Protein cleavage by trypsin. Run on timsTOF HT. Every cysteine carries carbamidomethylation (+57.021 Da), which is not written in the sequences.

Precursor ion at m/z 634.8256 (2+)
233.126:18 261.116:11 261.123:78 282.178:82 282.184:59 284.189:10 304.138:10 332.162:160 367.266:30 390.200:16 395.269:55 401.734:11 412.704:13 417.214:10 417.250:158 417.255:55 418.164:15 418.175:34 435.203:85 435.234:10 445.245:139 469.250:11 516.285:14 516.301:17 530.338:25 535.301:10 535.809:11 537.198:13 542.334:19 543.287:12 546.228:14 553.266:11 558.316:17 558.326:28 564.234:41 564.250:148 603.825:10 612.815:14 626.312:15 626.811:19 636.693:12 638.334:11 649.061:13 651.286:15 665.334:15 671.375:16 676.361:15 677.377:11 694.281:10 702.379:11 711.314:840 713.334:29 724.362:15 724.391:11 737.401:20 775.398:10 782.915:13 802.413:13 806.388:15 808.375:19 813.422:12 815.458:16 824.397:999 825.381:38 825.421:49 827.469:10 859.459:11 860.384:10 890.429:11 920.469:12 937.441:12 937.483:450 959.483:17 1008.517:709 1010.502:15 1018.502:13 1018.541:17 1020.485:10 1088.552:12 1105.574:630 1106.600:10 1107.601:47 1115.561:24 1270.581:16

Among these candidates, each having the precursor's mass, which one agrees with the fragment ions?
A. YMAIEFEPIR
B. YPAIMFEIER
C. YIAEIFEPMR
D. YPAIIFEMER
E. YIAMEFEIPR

YPAIIFEMER, listed as D.

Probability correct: 0.99
Marked peaks: [(435.203, "y3"), (564.250, "y4"), (711.314, "y5"), (824.397, "y6"), (412.704, "y6^2"), (937.483, "y7"), (469.250, "y7^2"), (1008.517, "y8"), (1105.574, "y9"), (261.123, "b2"), (332.162, "b3"), (445.245, "b4"), (558.326, "b5"), (418.175, "y3-NH3"), (546.228, "y4-H2O"), (694.281, "y5-NH3"), (806.388, "y6-H2O"), (920.469, "y7-NH3"), (1088.552, "y9-NH3"), (233.126, "a2"), (417.250, "a4"), (530.338, "a5"), (626.312, "parent-NH3^2"), (282.184, "internal PAI"), (390.200, "internal IFE"), (395.269, "internal PAII"), (537.198, "internal FEME"), (542.334, "internal PAIIF"), (671.375, "internal PAIIFE"), (626.811, "parent-NH3^2 M+1")]